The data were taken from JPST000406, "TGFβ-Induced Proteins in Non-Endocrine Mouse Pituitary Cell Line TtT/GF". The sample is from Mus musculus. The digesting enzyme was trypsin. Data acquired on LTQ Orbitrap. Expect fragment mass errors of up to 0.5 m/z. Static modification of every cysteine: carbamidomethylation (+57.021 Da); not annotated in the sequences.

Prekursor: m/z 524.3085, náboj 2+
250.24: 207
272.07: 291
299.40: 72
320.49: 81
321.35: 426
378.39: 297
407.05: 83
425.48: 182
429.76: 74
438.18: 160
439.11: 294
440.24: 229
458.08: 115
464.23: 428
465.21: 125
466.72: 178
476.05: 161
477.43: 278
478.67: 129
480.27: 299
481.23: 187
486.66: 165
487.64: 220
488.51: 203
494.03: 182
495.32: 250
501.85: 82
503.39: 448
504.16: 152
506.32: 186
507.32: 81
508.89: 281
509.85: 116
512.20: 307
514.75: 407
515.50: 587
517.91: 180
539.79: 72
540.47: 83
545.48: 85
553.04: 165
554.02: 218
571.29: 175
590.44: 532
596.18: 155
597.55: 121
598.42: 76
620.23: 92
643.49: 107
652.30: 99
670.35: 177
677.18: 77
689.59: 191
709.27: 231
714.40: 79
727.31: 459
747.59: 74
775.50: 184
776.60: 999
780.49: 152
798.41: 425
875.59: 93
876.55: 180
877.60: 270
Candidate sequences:
* DGVSVLVGAPK[+6.0201]: 99%
Modified residues: a heavy SILAC label on K11 | Chemical formula: C40[13C]6H80N12O15 | Calculated monoisotopic mass: 1046.6067 Da | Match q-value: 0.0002 | Precursor neutral mass: 1046.602 Da
Fragment ions: y2 (250.24), b3 (272.07), y3 (321.35), y4 (378.39), y5 (477.43), p-H2O++ (515.50), b6 (571.29), y6 (590.44), b7 (670.35), y7 (689.59), b8 (727.31), y8 (776.60), b9-H2O (780.49), b9 (798.41), y9 (875.59), b10-H2O (877.60)